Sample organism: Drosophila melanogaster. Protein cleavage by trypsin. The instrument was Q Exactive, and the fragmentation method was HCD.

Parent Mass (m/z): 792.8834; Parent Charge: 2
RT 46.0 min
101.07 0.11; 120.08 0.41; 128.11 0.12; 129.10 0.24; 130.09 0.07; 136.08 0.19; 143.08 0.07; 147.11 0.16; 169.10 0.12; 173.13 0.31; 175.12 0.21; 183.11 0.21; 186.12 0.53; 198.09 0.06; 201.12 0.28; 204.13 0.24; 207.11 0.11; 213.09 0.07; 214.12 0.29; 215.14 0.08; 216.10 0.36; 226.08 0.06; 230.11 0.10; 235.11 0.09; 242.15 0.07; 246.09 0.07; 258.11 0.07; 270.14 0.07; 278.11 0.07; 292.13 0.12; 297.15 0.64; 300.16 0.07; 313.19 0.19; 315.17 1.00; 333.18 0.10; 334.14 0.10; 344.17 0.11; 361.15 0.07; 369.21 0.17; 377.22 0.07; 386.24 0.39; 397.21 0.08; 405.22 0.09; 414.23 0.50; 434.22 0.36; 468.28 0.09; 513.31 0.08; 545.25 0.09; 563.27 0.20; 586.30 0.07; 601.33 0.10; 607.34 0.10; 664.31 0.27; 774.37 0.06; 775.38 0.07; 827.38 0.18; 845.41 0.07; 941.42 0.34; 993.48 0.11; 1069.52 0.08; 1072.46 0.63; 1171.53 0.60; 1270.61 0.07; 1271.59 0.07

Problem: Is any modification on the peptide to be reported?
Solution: No modifications to list.

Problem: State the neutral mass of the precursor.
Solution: 1583.752 Da, i.e. (m/z − 1.00728) × 2.

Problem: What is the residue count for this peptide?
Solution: Length: 14 residues.

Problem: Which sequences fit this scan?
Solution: VTNVVMNYTETEGK
ID confidence: 99%

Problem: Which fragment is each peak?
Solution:
mz,ion
129.10,y1-H2O
130.09,y1-NH3
136.08,immonium Y
147.11,y1
173.13,a2
183.11,b2-H2O
186.12,y2-H2O
198.09,internal TN-H2O
201.12,b2
204.13,y2
214.12,internal NV
216.10,internal TN
246.09,internal MN
278.11,internal NY
297.15,b3-H2O
313.19,internal NVV
315.17,b3
333.18,y3
386.24,a4
397.21,b4-NH3
414.23,b4
434.22,y4
513.31,b5
545.25,y5-H2O
563.27,y5
664.31,y6
827.38,y7
941.42,y8
1072.46,y9
1171.53,y10

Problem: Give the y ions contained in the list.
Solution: y1, y2, y3, y4, y5, y6, y7, y8, y9 and y10.